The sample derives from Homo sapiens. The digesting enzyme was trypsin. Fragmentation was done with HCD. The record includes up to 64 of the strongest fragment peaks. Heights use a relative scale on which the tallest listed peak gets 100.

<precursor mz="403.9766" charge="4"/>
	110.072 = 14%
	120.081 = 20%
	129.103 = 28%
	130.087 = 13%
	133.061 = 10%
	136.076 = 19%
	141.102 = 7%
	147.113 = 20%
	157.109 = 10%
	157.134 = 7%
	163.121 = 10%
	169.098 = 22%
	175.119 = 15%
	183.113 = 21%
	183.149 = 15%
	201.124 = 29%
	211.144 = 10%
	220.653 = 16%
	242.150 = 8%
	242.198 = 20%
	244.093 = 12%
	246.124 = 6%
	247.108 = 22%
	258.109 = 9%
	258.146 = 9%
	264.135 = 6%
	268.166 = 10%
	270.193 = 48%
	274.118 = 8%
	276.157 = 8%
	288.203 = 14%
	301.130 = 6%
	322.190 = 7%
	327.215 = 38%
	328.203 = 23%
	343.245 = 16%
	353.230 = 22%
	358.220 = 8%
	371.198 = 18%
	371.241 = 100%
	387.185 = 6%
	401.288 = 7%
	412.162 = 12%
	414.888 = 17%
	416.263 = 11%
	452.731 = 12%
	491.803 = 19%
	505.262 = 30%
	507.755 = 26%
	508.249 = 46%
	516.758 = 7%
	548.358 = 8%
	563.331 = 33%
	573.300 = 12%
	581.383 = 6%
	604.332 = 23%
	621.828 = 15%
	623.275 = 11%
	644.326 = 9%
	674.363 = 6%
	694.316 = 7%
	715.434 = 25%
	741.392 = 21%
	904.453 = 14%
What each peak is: 147.11: y1 +K; 276.16: y2 +E; 505.26: y4 +TQ; 604.33: y5 +V; 741.39: y6 +H; 371.20: y6^2; 904.45: y7 +Y; 452.73: y7^2; 516.76: y8^2 +Q; 573.30: y9^2 +L; 621.83: y10^2 +P; 414.89: y10^3; 270.19: b2 +RL; 371.24: b3 +T; 581.38: b5 +PL; 129.10: y1-H2O; 130.09: y1-NH3; 258.15: y2-H2O; 387.19: y3-NH3; 507.76: y8-H2O^2; 508.25: y8-NH3^2; 353.23: b3-H2O; 242.20: a2; 343.25: a3; 183.11: internal VT-H2O; 183.15: internal PL-CO; 201.12: internal VT; 211.14: internal PL; 242.15: internal LQ; 258.11: internal QE; 301.13: internal YH; 110.07: imm(H); 136.08: imm(Y)
Top candidate: RLTPLQYHVTQEK
Est. probability: 99%
Competing matches: none close
Mods: none
Monoisotopic mass: 1611.8733 Da
Precursor error: +2.5 ppm
Share of listed intensity explained: 61%
Bonds covered: 10 of 12
Neutral mass: 1611.877 Da